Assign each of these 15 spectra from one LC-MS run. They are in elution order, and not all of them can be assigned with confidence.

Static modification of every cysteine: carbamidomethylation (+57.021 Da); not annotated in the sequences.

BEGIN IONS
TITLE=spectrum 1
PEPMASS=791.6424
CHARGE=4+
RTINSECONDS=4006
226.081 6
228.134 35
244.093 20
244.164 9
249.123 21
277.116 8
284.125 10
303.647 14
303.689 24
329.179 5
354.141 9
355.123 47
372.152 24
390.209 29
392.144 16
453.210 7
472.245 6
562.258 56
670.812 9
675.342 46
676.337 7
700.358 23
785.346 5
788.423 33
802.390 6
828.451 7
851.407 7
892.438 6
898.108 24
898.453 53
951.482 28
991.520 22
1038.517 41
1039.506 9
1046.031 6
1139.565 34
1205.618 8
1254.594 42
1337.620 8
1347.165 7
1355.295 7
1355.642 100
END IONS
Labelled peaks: y2 +PK 244.16, y4 +NN 472.25, y6 +VE 700.36, y7 +K 828.45, y8 +Y 991.52, y23^3 898.11, b2 +QD 244.09, b3 +Q 372.15, b2-18 226.08, b3-18 354.14, b3-17 355.12, b4-18 453.21, b23-17^2 1337.62
First choice: QDQVPGETFASHDRIEVYVYKVENNPK isolated at M+1 (long shot, 25%); alternatively QDQVPGETFASHDR(cit)IEVYVYKVENNPK (long shot, 10%); alternatively other (likely, 65%)
The 1 Da shift has two readings: isotope or deamidation.

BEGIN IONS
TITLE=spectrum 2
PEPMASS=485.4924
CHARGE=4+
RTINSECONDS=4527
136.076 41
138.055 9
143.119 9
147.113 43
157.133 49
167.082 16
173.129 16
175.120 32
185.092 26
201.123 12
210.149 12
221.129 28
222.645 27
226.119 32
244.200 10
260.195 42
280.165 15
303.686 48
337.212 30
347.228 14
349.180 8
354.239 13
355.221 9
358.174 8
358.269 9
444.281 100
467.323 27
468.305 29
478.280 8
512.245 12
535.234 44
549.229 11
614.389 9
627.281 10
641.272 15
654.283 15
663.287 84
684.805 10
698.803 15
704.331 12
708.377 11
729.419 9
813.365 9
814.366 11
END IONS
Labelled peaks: y1 +K 147.11, y2 +I 260.20, y3 +S 347.23, y4 +P 444.28, y4^2 222.65, y6 +AV 614.39, y7 +D 729.42, y13^2 704.33, b10^2 549.23, b12^2 +ID 663.29, b13^2 +A 698.80, b12-18^2 654.28, a2 157.13, internal PS-18 167.08, internal VT-28 173.13, internal PS 185.09, internal VT 201.12
First choice: ALTFVTDSSHIDAVPSIK + a calcium ion in place of two protons (+37.947 Da) (site open) (very likely, 90%)

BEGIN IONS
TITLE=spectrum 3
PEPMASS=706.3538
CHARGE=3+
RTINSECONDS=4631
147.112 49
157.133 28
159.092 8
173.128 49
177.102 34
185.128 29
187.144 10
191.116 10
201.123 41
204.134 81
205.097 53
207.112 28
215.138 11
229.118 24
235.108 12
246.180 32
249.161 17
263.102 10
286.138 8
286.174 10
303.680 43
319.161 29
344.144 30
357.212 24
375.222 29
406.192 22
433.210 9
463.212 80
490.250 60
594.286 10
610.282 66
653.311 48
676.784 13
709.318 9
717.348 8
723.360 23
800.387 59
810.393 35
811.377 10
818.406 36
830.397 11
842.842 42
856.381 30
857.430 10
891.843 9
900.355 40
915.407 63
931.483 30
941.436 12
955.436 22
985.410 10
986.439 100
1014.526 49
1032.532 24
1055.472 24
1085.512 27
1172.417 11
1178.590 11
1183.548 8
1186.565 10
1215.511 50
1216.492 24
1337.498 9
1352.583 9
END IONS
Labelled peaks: y1 +K 147.11, y2 +V 246.18, y3 +E 375.22, y4 +N(deam) 490.25, y5 +Y 653.31, y6 +F 800.39, y7 +D 915.41, y8 +A 986.44, y9 +V 1085.51, y10 +T 1186.57, b2 +IA 185.13, b3 +T 286.17, b7 717.35, b8 +T 818.41, b9 +I 931.48, b10 +T 1032.53, y3-18 357.21, b10-18 1014.53, a2 157.13, internal VAD 286.14, internal N(deam)EV 344.14
First choice: IATMKGDTITVADFYN(deam)EVK (near certain, 99%)
Error: -0.1 ppm

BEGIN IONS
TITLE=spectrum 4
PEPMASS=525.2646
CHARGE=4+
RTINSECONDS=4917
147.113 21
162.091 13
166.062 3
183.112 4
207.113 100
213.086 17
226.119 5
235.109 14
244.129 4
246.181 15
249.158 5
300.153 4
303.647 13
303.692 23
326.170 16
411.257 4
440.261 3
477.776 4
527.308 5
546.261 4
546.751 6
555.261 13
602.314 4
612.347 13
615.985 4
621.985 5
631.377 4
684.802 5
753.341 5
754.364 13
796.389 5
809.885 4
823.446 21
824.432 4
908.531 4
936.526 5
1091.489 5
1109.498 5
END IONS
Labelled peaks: y1 +K 147.11, y2 +V 246.18, y6 631.38, y10^2 555.26, y14^2 754.36, y17^3 +IDK 621.99, b2 +SF 235.11, b12^2 684.80, y10-18 1091.49, y10-18^2 546.26, y10-17^2 546.75, a2 207.11, internal DK 244.13, internal GEL 300.15
First choice: SFIDKGELVPDEVTNGIVK with a calcium ion in place of two protons (+37.947 Da) (unlocalised) (toss-up, 40%); alternatively other (toss-up, 60%)

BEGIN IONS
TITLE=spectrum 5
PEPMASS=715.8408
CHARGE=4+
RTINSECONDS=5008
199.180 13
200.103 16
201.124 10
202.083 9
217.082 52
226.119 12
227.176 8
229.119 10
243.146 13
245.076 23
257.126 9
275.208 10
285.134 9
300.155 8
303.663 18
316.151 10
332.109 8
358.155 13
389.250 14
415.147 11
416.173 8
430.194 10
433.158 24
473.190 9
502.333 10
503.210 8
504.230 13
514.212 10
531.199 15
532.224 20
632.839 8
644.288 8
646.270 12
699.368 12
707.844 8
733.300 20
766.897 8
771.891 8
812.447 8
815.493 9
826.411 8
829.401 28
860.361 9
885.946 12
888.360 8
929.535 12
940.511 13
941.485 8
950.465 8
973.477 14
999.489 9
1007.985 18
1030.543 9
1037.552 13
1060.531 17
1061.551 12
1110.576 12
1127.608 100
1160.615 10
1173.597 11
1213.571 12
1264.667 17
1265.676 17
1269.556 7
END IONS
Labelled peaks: y2 +KK 275.21, y3 +N 389.25, y4 +I 502.33, y8 1030.54, y9 +P 1127.61, y10 +H 1264.67, y10^2 632.84, y12^2 +MF 771.89, y13^2 +D 829.40, y14^2 +I 885.95, y15^2 +E 950.47, y16^2 +D 1007.99, b2 +TD 217.08, b4 +TD 433.16, b5 +V 532.22, b6 +N 646.27, b7 +S 733.30, y9-17 1110.58, b4-18 415.15, b5-18 514.21, a5 504.23, internal SL 201.12, internal NS 202.08, internal LD 229.12, internal NK 243.15, internal DE 245.08, internal FH 285.13, internal TDV 316.15, internal DTD 332.11, internal MFH 416.17, internal TDVN 430.19, internal DEID 473.19, internal DMFH 531.20, y10 M+1 1265.68
First choice: TDTDVNSLDEIDMFHPTYTYINKK (near certain, 99%)
Error: +2.4 ppm

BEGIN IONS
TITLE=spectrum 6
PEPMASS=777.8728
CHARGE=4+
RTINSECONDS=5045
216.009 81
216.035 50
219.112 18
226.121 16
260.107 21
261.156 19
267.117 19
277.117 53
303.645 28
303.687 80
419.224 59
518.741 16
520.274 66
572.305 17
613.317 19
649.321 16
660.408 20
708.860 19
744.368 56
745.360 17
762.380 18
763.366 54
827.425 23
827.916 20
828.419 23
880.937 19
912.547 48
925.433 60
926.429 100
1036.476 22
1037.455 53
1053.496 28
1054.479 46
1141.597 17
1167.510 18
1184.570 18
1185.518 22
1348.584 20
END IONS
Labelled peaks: y2 +NK 261.16, y4 +GT 419.22, y5 +T 520.27, y6 +Q(deam) 649.32, y7 +N 763.37, y8 +Y 926.43, y9 +Q 1054.48, y10 +M 1185.52, y11 +Y 1348.58, b8 827.43, b13^2 708.86, b14^2 +A 744.37, b17^2 +TTA 880.94, y7-18 745.36, y9-18 1036.48, y9-17 1037.46, y9-18^2 518.74, y10-18 1167.51, internal MQ 260.11, internal FE 277.12
First choice: ANKGNKDVVDVFEATTAYMQYNQ(deam)TGTNK (likely, 65%); alternatively ANKGNKDVVDVFEATTAYMQYN(deam)QTGTNK (long shot, 20%); alternatively other (long shot, 15%)
These differ only in where the modification sits.

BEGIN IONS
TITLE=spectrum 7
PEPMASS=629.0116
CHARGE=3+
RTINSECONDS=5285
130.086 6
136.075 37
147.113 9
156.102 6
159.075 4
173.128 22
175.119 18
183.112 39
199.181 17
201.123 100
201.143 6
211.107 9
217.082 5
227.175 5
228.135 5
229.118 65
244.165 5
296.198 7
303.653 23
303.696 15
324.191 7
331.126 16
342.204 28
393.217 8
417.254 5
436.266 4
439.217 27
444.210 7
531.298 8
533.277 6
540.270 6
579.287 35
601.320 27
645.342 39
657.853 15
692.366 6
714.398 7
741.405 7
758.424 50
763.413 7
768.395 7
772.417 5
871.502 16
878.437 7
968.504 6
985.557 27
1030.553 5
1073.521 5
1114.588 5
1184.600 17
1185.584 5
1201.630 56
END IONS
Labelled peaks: y1 +K 147.11, y3 +NR 417.25, y4 +N 531.30, y5 +N 645.34, y6 +L 758.42, y7 +I 871.50, y7^2 436.27, y8 +N 985.56, y9 +E 1114.59, y10 +S 1201.63, y10^2 601.32, y11^2 +I 657.85, y12^2 +L 714.40, b2 +EV 229.12, b3 +L 342.20, y1-17 130.09, y6-17 741.41, y10-17 1184.60, y13-17^2 763.41, b2-18 211.11, b3-18 324.19, b4-18 439.22, a2 201.12, internal LI-28 199.18, internal SE 217.08, internal LI 227.18, internal NI 228.14, internal SEN 331.13, internal ISEN 444.21
First choice: EVLDLISENILNNNRK isolated at M+1 (near certain, 99%)

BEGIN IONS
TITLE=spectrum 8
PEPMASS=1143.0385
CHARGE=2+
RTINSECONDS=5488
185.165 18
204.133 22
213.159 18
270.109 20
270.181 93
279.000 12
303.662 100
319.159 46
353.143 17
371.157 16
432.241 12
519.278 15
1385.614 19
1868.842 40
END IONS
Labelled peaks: y2 +GK 204.13, y3 +N(deam) 319.16, y4 +I 432.24, y5 +S 519.28, y12 1385.61, y17 1868.84, b2 +VI 213.16, b3 +G 270.18, a2 185.17, internal PGD 270.11, internal PGDT 371.16
First choice: VIGM(ox)PGDTITYENDMLSIN(deam)GK (very likely, 90%)
Error: +0.9 ppm

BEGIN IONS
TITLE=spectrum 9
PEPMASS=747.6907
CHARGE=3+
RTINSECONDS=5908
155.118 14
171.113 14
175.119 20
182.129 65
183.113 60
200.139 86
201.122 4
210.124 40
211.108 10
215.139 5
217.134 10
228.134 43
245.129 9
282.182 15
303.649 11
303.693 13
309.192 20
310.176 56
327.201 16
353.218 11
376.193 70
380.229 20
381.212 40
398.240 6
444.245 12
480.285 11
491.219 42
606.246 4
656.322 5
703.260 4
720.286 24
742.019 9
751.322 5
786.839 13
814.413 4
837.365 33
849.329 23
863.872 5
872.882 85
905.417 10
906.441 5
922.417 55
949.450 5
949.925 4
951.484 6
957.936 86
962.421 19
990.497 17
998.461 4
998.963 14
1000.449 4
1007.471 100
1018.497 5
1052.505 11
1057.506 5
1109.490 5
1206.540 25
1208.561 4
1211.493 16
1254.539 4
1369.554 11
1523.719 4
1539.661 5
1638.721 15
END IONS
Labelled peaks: nothing assigned
First choice: unknown

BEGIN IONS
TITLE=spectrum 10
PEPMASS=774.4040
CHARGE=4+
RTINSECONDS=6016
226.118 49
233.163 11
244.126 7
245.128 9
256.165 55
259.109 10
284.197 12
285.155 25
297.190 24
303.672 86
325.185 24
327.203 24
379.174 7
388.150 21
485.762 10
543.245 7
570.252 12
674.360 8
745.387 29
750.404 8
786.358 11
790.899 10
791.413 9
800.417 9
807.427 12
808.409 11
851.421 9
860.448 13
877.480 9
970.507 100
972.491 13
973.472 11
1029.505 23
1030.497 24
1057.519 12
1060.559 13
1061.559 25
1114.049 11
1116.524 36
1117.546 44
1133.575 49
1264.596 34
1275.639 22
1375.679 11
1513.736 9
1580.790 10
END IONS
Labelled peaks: y7 674.36, y8 +A 745.39, y10 +PQ 970.51, y10^2 485.76, y11 +Y 1133.58, y13 +Q(deam)I 1375.68, y16^2 +IKH 877.48, y24^2 1275.64, b3 +AAI 256.17, b4 +A 327.20, b17^2 860.45, y2-17 245.13, y11-17 1116.52, internal PGA 226.12, internal AVL 284.20, internal NAV 285.16, internal PGAV 325.19
First choice: AAIAAFPGAVLEDDIKHQ(deam)IYPQAANAVGSR (likely, 75%); alternatively AAIAAFPGAVLEDDIKHQIYPQAANAVGSR isolated at M+1 (long shot, 10%); alternatively other (long shot, 15%)
The 1 Da shift has two readings: isotope or deamidation.

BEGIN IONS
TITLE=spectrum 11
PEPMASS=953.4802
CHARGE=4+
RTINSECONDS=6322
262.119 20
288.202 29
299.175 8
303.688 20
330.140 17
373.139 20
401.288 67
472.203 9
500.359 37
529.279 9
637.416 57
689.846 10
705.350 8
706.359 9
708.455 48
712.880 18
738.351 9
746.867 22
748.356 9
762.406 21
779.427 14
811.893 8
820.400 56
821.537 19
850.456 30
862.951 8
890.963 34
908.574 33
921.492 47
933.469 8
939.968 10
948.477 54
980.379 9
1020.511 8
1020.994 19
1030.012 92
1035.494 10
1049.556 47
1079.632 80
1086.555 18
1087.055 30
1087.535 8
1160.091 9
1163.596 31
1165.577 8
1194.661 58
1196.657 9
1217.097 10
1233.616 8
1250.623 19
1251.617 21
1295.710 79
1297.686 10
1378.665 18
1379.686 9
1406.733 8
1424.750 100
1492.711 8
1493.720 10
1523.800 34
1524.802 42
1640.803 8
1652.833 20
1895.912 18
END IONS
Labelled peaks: y2 +LR 288.20, y3 +I 401.29, y4 +V 500.36, y5 +H 637.42, y6 +A 708.46, y7 +L 821.54, y8 +S 908.57, y10 +GN 1079.63, y11 +D 1194.66, y12 +T 1295.71, y13 +E 1424.75, y13^2 712.88, y14 +V 1523.80, y14^2 762.41, y15 +E 1652.83, y17^2 +GA 890.96, y18 +N(deam) 1895.91, y18^2 948.48, y19^2 +Y 1030.01, y20^2 +I 1086.56, y21^2 +F 1160.09, y22^2 +N 1217.10, b5 529.28, b7 +LH 779.43, b8 +A 850.46, b9 +A 921.49, b10 +Q 1049.56, b11 +N 1163.60, b12 +S 1250.62, b13 +Q 1378.67, b13^2 689.85, b14 +N 1492.71, b14^2 746.87, b15^2 +F 820.40, y13-18 1406.73, y18-17^2 939.97, y19-18^2 1020.99, b12-17 1233.62, b14-17^2 738.35, b15-17^2 811.89, b19-18^2 1035.49, internal NF 262.12, internal QNS 330.14, y20^2 M+1 1087.06, b12 M+1 1251.62, b14 M+1 1493.72, y14 M+1 1524.80
First choice: VMLNALHAAQNSQNFIYN(deam)GAEVETDGNSLAHVILR (near certain, 98%)
Error: +3.2 ppm

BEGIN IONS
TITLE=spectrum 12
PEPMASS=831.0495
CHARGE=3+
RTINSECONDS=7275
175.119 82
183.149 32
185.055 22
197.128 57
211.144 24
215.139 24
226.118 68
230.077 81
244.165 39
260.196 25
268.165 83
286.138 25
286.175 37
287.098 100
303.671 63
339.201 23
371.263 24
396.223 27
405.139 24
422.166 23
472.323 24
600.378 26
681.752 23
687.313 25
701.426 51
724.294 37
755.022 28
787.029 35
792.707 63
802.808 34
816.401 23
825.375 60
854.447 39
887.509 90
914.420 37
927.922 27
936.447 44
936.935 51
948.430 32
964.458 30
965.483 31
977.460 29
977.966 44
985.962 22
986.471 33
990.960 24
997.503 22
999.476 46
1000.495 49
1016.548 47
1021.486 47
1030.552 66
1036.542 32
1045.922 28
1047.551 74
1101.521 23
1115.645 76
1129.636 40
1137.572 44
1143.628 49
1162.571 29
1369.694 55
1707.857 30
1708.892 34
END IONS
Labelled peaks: nothing assigned
First choice: no peptide assigned

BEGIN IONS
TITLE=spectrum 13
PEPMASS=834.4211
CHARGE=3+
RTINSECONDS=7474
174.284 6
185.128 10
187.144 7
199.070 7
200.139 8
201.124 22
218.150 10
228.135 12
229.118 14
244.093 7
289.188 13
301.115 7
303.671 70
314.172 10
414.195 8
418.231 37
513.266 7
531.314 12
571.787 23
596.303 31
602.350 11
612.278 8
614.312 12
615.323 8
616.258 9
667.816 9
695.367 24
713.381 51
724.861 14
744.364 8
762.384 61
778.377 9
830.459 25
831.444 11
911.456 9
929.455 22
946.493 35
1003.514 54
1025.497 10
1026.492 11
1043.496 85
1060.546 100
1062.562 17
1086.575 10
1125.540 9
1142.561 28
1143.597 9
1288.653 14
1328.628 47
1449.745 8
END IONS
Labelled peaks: y2 +AK 218.15, y3 +A 289.19, y4 +E 418.23, y5 +L 531.31, y6 +A 602.35, y7 +C 762.38, y9 +LA 946.49, y10 +G 1003.51, y11 +G 1060.55, y13 +DL 1288.65, b5 513.27, b6 +T 614.31, b7 +V 713.38, b9 +SE 929.46, b10 +N 1043.50, b11 +V 1142.56, b13 +AD 1328.63, y2-18 200.14, y2-17 201.12, y7-18 744.36, y16-17^2 778.38, b6-18 596.30, b7-18 695.37, b9-18 911.46, b10-18 1025.50, b11-17 1125.54, internal LA 185.13, internal LGG 228.14, internal DL 229.12, internal EN 244.09, internal N(deam)GQ 301.12, internal ALE 314.17, internal N(deam)GQL 414.20, b10-18 M+1 1026.49
First choice: VN(deam)GQLTVSENVADLGGLACALEAAK (very likely, 90%)
Error: -2.6 ppm

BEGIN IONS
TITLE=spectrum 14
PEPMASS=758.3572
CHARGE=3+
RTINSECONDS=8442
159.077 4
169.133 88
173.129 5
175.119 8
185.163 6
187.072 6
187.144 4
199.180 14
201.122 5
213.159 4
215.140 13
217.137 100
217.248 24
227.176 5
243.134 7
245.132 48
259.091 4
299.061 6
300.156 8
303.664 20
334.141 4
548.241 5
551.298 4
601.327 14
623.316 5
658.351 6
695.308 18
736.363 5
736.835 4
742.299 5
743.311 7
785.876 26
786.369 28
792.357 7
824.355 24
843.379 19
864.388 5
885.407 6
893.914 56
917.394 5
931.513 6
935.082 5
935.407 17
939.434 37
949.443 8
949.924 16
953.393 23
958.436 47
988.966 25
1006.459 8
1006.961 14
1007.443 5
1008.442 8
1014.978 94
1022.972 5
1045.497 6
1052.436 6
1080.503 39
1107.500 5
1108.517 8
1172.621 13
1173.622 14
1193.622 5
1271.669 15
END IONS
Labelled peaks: y5 548.24, y6 +F 695.31, y7 +E 824.36, y8 +E 953.39, y15^2 843.38, y16^2 +T 893.91, y17^2 +E 958.44, y18^2 +L 1014.98, y19^2 +M 1080.50, b2 +IM 245.13, b10 1108.52, y16-17^2 885.41, y17-17^2 949.92, y18-17^2 1006.46, a2 217.14, internal LV-28 185.16, internal LV 213.16, internal LE-28 215.14, internal LE 243.13, internal EE 259.09, y18-17^2 M+1 1006.96
First choice: IMLETDVVGQLVEEFSNRGD with a sodium ion in place of a proton (+21.982 Da) (unlocalised) (very likely, 90%)

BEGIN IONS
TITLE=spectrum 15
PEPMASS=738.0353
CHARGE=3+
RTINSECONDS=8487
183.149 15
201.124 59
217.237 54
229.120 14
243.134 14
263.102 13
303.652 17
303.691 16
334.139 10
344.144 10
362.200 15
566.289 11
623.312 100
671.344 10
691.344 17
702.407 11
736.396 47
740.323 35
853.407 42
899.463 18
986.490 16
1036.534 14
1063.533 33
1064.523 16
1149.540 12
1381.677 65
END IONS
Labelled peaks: y3 +NTK 362.20, y5 +GF 566.29, y6 +G 623.31, y7 +L 736.40, y8 +Y 899.46, y9 +S 986.49, y10 +Y 1149.54, b7 740.32, b8 +I 853.41, b10 +PL 1063.53, y6-17^2 303.65, y12-18^2 671.34, internal LE 243.13
First choice: AAADFLEIPLYSYLGGFNTK with a sodium ion in place of a proton (+21.982 Da); the site is not settled (toss-up, 40%); alternatively other (toss-up, 60%)

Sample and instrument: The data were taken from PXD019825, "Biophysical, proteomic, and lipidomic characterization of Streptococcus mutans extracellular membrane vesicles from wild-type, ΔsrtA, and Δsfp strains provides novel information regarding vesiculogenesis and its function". Source organism: Streptococcus mutans serotype C. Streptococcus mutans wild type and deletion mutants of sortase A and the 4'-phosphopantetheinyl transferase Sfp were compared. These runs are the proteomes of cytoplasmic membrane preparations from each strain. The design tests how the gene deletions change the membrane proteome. Conditions of this sample: material: cytoplasmic membrane; medium: Terleckyj defined medium; genotype: wild type. Proteins were digested with trypsin. Recorded on Q Exactive HF.